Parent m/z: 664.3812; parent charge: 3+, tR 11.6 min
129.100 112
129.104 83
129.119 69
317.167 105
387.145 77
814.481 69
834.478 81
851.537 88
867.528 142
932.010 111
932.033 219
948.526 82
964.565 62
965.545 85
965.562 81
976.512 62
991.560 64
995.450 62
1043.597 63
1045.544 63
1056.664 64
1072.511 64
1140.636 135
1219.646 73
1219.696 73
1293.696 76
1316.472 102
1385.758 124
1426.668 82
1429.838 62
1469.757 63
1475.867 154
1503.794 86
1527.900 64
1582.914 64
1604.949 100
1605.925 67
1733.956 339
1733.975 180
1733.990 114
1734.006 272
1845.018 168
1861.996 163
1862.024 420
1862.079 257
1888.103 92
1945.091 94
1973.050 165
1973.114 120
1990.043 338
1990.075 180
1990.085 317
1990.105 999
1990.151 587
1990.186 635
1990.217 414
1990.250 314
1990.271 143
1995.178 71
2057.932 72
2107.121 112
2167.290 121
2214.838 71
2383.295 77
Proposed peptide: unknown
Neutral mass: 1990.122 Da

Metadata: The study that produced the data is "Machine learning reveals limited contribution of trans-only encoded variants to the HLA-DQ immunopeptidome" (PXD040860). Organism(s): Homo sapiens. Conditions of this sample: run type: fraction series; strain: IHW09060; material: HLA-homozygous B lymphoblastoid cells; medium: RPMI with 15% fetal bovine serum and sodium pyruvate; extract: HLA-DQ-bound peptides (SPVL3 antibody affinity eluate); fraction: RP-HPLC fraction 21. Protease digestion: not performed. Data were collected on TripleTOF 5600.